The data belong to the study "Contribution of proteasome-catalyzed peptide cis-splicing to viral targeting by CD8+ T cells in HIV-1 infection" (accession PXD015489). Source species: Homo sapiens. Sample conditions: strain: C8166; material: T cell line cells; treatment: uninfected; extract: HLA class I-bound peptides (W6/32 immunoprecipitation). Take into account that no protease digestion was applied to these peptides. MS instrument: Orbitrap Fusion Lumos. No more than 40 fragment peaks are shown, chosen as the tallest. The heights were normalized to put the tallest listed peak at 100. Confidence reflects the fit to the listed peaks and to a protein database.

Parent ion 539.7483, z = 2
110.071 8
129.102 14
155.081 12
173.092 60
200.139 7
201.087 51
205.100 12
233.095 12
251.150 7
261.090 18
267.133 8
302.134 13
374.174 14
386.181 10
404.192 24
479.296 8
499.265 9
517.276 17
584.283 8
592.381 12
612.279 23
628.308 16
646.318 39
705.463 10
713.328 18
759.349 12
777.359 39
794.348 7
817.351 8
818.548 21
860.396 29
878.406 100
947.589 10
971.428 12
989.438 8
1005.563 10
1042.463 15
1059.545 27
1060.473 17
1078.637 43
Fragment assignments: 878.406 y7+, 173.092 a2+, 201.087 b2+, 777.359 y6+, 646.318 y5+, 860.396 y7-H2O+, 404.192 y3+, 517.276 y4+, 628.308 y5-H2O+, 302.134 b3+, 233.095 int(TM), 759.349 y6-H2O+, 205.100 int(TM-CO), 386.181 y3-H2O+, 499.265 y4-H2O+, 267.133 y2+, 989.438 y8-H2O+, 110.071 imm(H), 251.150 int(LH), 794.348 b7-H2O+
Top hit: AETMELHTF (prob. 0.99)
Mods: none
Molecular formula: C47H71N11O16S
Calculated mass: 1077.4801 Da
Precursor mass error: +1.8 ppm
Explained intensity: 61%
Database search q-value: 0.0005
Protein's organism: Homo sapiens
Observed mass: 1077.482 Da
Residues whose order the peaks leave open: A1-E2, T8-F9
Probably mixed in: MELIIGKKF (2+, m/z 539.82): 261.090 b2+, 374.174 b3+, 479.296 y4+, 592.381 y5+, 705.463 y6+, 818.548 y7+, 947.589 y8+